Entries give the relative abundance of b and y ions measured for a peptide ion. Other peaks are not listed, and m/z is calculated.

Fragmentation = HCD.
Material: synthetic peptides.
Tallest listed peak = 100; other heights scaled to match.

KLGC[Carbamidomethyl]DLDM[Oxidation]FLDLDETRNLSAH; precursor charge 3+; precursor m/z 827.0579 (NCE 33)
156.08	100	y1
227.11	14	y2
242.19	5	b2
299.21	2	b3
314.15	8	y3
399.71	3	y7^2
427.23	2	y4
459.24	2	b4
464.24	5	y8^2
475.21	3	b8^2
521.75	1	y9^2
541.27	2	y5
574.27	7	b5
578.29	8	y10^2
635.80	2	y11^2
662.80	3	b11^2
687.35	4	b6
692.35	2	y12^2
697.37	2	y6
765.88	2	y13^2
798.42	5	y7
802.38	9	b7
839.40	2	y14^2
896.91	1	y15^2
927.46	5	y8
949.41	4	b8
1042.49	7	y9
1096.48	3	b9
1119.49	2	y19^2
1127.03	2	b19^2
1155.58	4	y10
1162.55	3	b20^2
1270.60	6	y11
1324.59	2	b11
1383.69	2	y12

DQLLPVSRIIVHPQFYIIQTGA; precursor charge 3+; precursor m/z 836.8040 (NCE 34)
147.08	57	y2
244.09	80	b2
248.12	87	y3
357.18	71	b3
376.18	12	y4
455.26	1	b8^2
470.26	11	b4
489.27	1	y5
511.80	2	b9^2
568.35	2	b10^2
686.41	13	b12^2
734.94	2	b13^2
798.96	24	b14^2
872.50	47	b15^2
909.52	1	b8
954.03	95	b16^2
1010.57	100	b17^2
1022.60	2	b9
1067.11	33	b18^2
1076.62	3	y19^2
1131.14	14	b19^2
1135.68	5	b10
1234.75	13	b11
1371.81	3	b12

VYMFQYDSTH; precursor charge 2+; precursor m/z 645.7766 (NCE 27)
156.08	25	y1
257.12	7	y2
263.14	92	b2
344.16	15	y3
375.66	2	y6^2
394.18	18	b3
449.19	6	y7^2
459.18	16	y4
514.71	7	y8^2
541.25	2	b4
596.24	6	y9^2
622.25	50	y5
669.31	2	b5
750.31	34	y6
897.37	86	y7
1028.41	100	y8
1191.48	16	y9